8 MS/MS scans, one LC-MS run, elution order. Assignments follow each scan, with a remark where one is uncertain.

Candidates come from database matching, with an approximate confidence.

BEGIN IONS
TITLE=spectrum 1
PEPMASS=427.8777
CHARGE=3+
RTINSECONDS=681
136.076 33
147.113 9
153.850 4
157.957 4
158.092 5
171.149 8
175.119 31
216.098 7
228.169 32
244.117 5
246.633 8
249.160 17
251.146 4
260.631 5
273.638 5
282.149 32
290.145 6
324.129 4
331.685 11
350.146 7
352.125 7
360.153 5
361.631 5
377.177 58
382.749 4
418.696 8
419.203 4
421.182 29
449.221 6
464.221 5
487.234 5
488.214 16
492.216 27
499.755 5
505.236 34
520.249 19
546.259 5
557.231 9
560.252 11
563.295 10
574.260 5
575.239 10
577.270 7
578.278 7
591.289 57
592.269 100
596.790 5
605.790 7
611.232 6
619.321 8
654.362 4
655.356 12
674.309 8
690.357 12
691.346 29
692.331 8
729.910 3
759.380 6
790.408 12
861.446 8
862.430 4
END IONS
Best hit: APN[Deamidated]HAVVSQSDR
Confidence: 0.95
Precursor error: +0.3 ppm
Share of listed intensity explained: 61%
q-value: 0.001
Ions assigned:
m/z 158.092: y1-NH3
m/z 175.119: y1
m/z 216.098: internal SQ
m/z 244.117: y4-H2O^2+
m/z 290.145: y2
m/z 324.129: internal N[Deamidated]HA
m/z 350.146: internal PN[Deamidated]H
m/z 360.153: y3-NH3
m/z 377.177: y3
m/z 421.182: b4
m/z 488.214: y4-NH3
m/z 492.216: b5
m/z 499.755: y9^2+
m/z 505.236: y4
m/z 520.249: internal PN[Deamidated]HAV
m/z 563.295: a6
m/z 574.260: b6-NH3
m/z 575.239: y5-NH3
m/z 591.289: b6
m/z 592.269: y5
m/z 596.790: y11-H2O^2+
m/z 605.790: y11^2+
m/z 619.321: internal PN[Deamidated]HAVV
m/z 674.309: y6-NH3
m/z 690.357: b7
m/z 759.380: b8-H2O
m/z 790.408: y7
m/z 861.446: y8

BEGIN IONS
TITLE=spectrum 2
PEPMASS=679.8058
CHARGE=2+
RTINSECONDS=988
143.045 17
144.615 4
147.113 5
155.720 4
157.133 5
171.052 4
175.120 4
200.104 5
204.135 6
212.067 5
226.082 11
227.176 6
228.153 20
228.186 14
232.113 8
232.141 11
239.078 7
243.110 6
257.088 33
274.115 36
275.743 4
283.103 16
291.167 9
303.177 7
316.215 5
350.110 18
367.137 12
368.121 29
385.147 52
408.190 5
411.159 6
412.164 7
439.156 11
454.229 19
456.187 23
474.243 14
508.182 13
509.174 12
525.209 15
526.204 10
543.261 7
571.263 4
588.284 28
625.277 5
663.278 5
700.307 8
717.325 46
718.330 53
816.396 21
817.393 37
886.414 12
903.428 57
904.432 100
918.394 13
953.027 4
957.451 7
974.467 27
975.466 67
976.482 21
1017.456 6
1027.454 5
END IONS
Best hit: [Formyl]-GGNQASVENGNAGR
Confidence: 0.70
Ions assigned:
m/z 143.045: b2
m/z 175.120: y1
m/z 200.104: internal QA
m/z 232.141: y2
m/z 239.078: b3-H2O
m/z 243.110: internal NQ
m/z 257.088: b3
m/z 303.177: y3
m/z 367.137: b4-H2O
m/z 368.121: b4-NH3
m/z 385.147: b4
m/z 439.156: b5-NH3
m/z 456.187: b5
m/z 474.243: y5
m/z 525.209: b6-H2O
m/z 571.263: y6-NH3
m/z 588.284: y6
m/z 700.307: y7-NH3
m/z 717.325: y7
m/z 816.396: y8
m/z 903.428: y9
m/z 957.451: y10-NH3
m/z 974.467: y10

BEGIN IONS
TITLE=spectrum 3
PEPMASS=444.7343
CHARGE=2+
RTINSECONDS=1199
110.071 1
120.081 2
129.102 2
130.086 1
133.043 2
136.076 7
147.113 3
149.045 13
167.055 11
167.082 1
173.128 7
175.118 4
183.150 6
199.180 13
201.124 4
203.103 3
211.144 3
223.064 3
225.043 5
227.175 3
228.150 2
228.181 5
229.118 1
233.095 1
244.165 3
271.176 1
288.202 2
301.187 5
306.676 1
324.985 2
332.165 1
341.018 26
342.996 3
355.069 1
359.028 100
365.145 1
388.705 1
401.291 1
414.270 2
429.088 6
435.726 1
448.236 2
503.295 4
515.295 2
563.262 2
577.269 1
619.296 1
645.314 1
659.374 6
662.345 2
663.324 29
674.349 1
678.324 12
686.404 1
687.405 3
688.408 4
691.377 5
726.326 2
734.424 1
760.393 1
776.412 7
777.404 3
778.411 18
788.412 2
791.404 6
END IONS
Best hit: PLTEC[Carbamidomethyl]IR
Confidence: 0.90
Precursor error: +0.6 ppm
Share of listed intensity explained: 11%
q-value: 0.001
Ions assigned:
m/z 133.043: Imm-C(cam)
m/z 175.118: y1
m/z 183.150: a2
m/z 211.144: b2
m/z 271.176: y2-NH3
m/z 288.202: y2
m/z 435.726: parent-H2O^2+
m/z 448.236: y3
m/z 577.269: y4
m/z 678.324: y5
m/z 791.404: y6

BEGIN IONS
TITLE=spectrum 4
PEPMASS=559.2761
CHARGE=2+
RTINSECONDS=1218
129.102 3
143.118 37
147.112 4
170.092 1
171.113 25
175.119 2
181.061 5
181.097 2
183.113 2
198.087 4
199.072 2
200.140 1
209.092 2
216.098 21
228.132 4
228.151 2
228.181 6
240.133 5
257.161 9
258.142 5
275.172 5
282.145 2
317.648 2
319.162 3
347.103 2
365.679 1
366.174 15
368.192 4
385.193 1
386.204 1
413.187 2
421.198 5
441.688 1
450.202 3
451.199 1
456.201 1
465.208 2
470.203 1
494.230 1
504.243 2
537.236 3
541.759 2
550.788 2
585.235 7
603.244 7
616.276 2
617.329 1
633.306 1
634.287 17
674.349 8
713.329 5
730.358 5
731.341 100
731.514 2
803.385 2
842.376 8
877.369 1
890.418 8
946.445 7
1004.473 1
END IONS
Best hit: LNSEGLEEAR
Confidence: 0.70
Runners-up: LGGSEPDRMR - 0.15; LGGSC[Carbamidomethyl]RDPQK - 0.05
Ions assigned under the best match:
m/z 175.119: y1
m/z 200.140: a2
m/z 228.132: b2
m/z 494.230: y9-NH3^2+
m/z 504.243: y4
m/z 617.329: y5
m/z 674.349: y6
m/z 803.385: y7
m/z 890.418: y8
m/z 1004.473: y9

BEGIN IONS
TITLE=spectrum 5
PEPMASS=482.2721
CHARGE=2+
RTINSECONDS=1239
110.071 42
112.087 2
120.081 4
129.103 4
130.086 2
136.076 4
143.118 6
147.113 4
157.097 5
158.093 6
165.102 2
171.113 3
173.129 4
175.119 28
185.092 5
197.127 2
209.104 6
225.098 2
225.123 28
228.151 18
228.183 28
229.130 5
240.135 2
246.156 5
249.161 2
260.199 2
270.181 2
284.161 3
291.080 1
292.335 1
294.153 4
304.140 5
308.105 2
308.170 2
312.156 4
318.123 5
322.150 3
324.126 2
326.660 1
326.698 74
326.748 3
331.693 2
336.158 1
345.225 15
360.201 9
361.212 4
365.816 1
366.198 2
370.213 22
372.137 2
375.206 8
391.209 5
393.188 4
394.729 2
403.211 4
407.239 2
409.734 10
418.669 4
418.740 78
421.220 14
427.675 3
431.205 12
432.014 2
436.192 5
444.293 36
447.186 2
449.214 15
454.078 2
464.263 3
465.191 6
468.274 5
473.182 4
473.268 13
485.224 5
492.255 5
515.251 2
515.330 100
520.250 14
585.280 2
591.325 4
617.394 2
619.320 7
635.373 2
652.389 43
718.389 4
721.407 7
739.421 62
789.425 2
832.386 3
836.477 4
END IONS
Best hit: [Formyl]-VPSHAVVAR
Confidence: 0.90
Precursor error: -0.1 ppm
Share of listed intensity explained: 80%
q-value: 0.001
Ions assigned:
m/z 110.071: Imm-H
m/z 112.087: Imm-R-NH3
m/z 143.118: internal AV-CO
m/z 157.097: internal PS-CO
m/z 158.093: y1-NH3
m/z 171.113: internal AV
m/z 175.119: y1
m/z 185.092: internal PS
m/z 197.127: a2
m/z 209.104: internal HA
m/z 225.098: internal SH
m/z 225.123: b2
m/z 229.130: y2-NH3
m/z 246.156: y2
m/z 270.181: internal AVV
m/z 284.161: a3
m/z 304.140: internal PSH-H2O
m/z 308.170: internal HAV
m/z 312.156: b3
m/z 322.150: internal PSH
m/z 326.698: y6^2+
m/z 345.225: y3
m/z 361.212: y7-H2O^2+
m/z 370.213: y7^2+
m/z 393.188: internal PSHA
m/z 407.239: internal HAVV
m/z 409.734: y8-H2O^2+
m/z 418.740: y8^2+
m/z 421.220: a4
m/z 431.205: b4-H2O
m/z 444.293: y4
m/z 449.214: b4
m/z 473.268: parent-H2O^2+
m/z 492.255: a5
m/z 515.330: y5
m/z 520.250: b5
m/z 591.325: a6
m/z 619.320: b6
m/z 652.389: y6
m/z 718.389: b7
m/z 721.407: y7-H2O
m/z 739.421: y7
m/z 789.425: b8
m/z 836.477: y8

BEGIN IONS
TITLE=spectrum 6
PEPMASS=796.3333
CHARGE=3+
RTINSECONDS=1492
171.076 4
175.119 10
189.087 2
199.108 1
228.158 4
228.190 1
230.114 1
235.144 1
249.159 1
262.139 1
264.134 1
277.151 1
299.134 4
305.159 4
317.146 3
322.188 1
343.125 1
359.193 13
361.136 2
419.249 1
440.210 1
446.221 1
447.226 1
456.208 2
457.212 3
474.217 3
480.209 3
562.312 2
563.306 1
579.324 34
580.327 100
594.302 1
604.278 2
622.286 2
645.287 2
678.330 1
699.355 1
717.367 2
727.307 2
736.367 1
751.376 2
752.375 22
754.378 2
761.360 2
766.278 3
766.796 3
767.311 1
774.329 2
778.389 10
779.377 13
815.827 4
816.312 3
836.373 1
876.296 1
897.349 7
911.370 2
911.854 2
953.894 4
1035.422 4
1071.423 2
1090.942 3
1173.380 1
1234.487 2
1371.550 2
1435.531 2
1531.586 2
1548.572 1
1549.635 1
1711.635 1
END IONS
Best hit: STQYLYVC[Carbamidomethyl]HYC[Carbamidomethyl]HEGNDPDK with an M+1 precursor
Confidence: 0.99
Share of listed intensity explained: 22%
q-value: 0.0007
Ions assigned:
m/z 171.076: b2-H2O
m/z 189.087: b2
m/z 262.139: y2
m/z 299.134: b3-H2O
m/z 317.146: b3
m/z 359.193: y3
m/z 456.208: y4-H2O
m/z 474.217: y4
m/z 480.209: b4
m/z 645.287: y6
m/z 766.278: y12^2+
m/z 774.329: y7
m/z 815.827: y13^2+
m/z 897.349: y14^2+
m/z 911.370: y8
m/z 953.894: y15^2+
m/z 1035.422: y16^2+
m/z 1071.423: y9
m/z 1090.942: y17-NH3^2+
m/z 1234.487: y10
m/z 1371.550: y11
m/z 1531.586: y12

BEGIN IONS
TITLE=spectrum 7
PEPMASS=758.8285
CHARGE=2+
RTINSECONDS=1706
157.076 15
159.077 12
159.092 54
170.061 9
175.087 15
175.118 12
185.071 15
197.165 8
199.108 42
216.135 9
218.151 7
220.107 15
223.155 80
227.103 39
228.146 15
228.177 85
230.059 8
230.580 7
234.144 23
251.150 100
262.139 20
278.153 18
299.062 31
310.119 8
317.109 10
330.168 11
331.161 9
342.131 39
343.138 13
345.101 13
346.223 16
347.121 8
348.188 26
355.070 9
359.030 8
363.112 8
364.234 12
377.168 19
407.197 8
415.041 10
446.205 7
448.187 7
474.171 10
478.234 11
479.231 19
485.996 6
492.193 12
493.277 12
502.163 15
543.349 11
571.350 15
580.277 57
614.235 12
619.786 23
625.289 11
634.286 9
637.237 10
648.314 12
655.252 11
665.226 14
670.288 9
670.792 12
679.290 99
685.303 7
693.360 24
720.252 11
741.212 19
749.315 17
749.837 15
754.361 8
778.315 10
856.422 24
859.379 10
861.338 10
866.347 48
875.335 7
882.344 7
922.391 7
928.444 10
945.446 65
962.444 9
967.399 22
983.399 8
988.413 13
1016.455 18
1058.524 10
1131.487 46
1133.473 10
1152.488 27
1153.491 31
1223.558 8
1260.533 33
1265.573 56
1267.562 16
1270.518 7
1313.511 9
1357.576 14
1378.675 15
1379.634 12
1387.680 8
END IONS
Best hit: SAPEDC[Carbamidomethyl]YITMNSK with an M+1 precursor
Confidence: 0.99
Share of listed intensity explained: 27%
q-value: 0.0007
Ions assigned:
m/z 159.077: b2
m/z 216.135: y2-H2O
m/z 234.144: y2
m/z 331.161: y3-NH3
m/z 342.131: internal PED
m/z 348.188: y3
m/z 479.231: y4
m/z 502.163: internal PEDC[Carbamidomethyl]
m/z 580.277: y5
m/z 665.226: internal PEDC[Carbamidomethyl]Y
m/z 670.288: y11-H2O^2+
m/z 670.792: y11-H2O^2+ 13C
m/z 679.290: y11^2+
m/z 693.360: y6
m/z 749.315: parent-H2O^2+
m/z 856.422: y7
m/z 1016.455: y8
m/z 1131.487: y9
m/z 1260.533: y10
m/z 1357.576: y11

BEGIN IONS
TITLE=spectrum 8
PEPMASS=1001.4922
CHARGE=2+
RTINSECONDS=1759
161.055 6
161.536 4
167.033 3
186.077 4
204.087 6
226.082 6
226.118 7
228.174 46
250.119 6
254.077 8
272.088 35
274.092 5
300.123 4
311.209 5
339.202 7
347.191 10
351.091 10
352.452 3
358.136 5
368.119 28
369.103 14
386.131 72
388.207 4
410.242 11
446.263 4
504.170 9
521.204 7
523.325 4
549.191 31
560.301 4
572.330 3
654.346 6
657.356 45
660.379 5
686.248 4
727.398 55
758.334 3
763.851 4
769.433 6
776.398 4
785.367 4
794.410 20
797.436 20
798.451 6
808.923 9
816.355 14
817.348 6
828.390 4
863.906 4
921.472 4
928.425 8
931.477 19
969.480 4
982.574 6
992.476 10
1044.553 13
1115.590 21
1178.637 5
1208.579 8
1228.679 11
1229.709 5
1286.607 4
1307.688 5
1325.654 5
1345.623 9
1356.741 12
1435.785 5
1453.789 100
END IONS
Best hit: [Formyl]-DQNYPGAIAIHHPNVAEK
Confidence: 0.75
Ions assigned:
m/z 226.118: internal PGA
m/z 254.077: b2-H2O
m/z 272.088: b2
m/z 339.202: internal PGAI
m/z 347.191: y3
m/z 358.136: a3
m/z 368.119: b3-H2O
m/z 369.103: b3-NH3
m/z 386.131: b3
m/z 388.207: internal IHH
m/z 446.263: y4
m/z 523.325: internal PGAIAI
m/z 549.191: b4
m/z 560.301: y5
m/z 657.356: y6
m/z 686.248: b6-NH3
m/z 727.398: y14^2+
m/z 776.398: y7-H2O
m/z 794.410: y7
m/z 808.923: y15^2+
m/z 828.390: b15^2+
m/z 863.906: b16^2+
m/z 921.472: y17-NH3^2+
m/z 928.425: b17^2+
m/z 931.477: y8
m/z 992.476: parent-H2O^2+
m/z 1044.553: y9
m/z 1115.590: y10
m/z 1208.579: b11
m/z 1228.679: y11
m/z 1345.623: b12
m/z 1356.741: y13
m/z 1435.785: y14-H2O
m/z 1453.789: y14

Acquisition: Sample species: Equus caballus. Paired proteomic comparison of seminal plasma and spermatozoa fractions obtained from the same ejaculates of adult stallions. The aim is to compare abundance-based functional specialization between the two semen compartments. Ejaculates separated into seminal plasma and sperm pellet; proteins digested and analysed by Vanquish nanoLC with Orbitrap Exploris 240 in DDA mode; Sequest HT search against horse UniProt proteome, 1% FDR. Conditions of this sample: material: spermatozoa (semen pellet). The proteins had been digested by trypsin. The spectra were recorded with HCD fragmentation.